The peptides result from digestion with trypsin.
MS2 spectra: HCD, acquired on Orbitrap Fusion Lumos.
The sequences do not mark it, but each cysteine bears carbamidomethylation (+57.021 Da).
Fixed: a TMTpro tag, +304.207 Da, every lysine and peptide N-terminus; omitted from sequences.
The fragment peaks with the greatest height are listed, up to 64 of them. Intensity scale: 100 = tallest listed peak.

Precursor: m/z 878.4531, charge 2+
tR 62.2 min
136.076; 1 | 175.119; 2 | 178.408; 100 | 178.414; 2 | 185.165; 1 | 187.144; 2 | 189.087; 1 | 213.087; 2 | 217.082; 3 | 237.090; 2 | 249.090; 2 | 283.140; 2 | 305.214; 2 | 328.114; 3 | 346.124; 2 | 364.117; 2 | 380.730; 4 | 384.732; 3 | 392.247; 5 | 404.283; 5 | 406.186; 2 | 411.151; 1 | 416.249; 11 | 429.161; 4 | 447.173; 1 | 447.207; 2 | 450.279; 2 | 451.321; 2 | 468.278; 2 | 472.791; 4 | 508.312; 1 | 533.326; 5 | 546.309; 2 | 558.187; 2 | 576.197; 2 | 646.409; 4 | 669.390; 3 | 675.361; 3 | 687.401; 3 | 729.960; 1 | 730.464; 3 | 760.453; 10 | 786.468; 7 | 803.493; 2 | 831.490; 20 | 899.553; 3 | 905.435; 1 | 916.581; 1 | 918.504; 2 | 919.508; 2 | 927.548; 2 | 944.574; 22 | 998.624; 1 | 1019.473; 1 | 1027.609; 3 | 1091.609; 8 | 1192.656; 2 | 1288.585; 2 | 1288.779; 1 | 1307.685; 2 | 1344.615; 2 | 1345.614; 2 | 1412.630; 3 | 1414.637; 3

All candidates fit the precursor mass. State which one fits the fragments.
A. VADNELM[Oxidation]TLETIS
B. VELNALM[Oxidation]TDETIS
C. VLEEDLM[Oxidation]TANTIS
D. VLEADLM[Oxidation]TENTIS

VELNALM[Oxidation]TDETIS, choice B.

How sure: 99%
Fragment matches: cleaved tag 305.214, int. TDE-H2O 328.114, int. TDE 346.124, int. M[Oxidation]TD 364.117, b(1)+ 404.283, int. TDET 447.173, b(2)+ 533.326, b(3)+ 646.409, b(4)+ 760.453, a(5)+ 803.493, b(5)+ 831.490, a(6)+ 916.581, b(6)-NH3+ 927.548, b(6)+ 944.574, b(7)-CH4SO+ 1027.609, b(7)+ 1091.609, b(8)+ 1192.656, b(9)+ 1307.685